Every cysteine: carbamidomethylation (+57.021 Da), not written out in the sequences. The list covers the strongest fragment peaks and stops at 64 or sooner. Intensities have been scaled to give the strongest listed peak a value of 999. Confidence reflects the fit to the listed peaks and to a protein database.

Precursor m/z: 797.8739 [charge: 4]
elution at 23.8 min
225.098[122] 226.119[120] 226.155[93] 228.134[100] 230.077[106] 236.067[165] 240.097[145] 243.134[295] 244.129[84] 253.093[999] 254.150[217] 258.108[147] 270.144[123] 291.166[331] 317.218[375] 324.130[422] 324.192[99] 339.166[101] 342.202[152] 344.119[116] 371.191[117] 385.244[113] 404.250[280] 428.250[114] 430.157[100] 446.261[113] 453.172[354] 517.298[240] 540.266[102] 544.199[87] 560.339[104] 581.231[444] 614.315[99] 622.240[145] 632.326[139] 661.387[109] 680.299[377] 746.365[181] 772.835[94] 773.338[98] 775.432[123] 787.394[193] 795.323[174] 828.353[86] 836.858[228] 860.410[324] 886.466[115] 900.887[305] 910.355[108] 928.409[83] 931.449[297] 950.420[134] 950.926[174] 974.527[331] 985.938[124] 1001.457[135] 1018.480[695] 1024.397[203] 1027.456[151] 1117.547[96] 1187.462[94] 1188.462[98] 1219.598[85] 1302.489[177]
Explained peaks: y3 317.218, y4 446.261, y5 517.298, y6 632.326, y7 746.365, y8 860.410, y9 931.449, y10 1018.480, y11 1117.547, b2 253.093, b3 324.130, b4 453.172, b5 581.231, b6 680.299, b7 795.323, b8 910.355, b9 1024.397, b10 1187.462, b11 1302.489, b14++ 836.858, b15++ 900.887, b16++ 950.420, b17++ 985.938, y4-H2O 428.250, y6-H2O 614.315, y10-NH3 1001.457, b18-H2O++ 1027.456, a2 225.098, int QV 228.134, int DN 230.077, int EQ-H2O 240.097, int IE 243.134, int DK 244.129, int EQ 258.108, int NND 344.119, int IEQ 371.191, int NDAE 430.157, b16++ 13C 950.926, b10 13C 1188.462
Hits:
- DHAEQVDDNYDKIEQVATVSANNDAEIGK, 0.99
Chemical formula: C132H206N38O54 | Calculated monoisotopic mass: 3187.4542 Da | Mass error: +3.9 ppm | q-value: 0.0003 | Precursor neutral mass: 3187.466 Da | Residues the ladder does not order: D1-H2, K12-E14, I27-K29

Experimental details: The digesting enzyme was trypsin. Data were collected with HCD fragmentation on Q Exactive.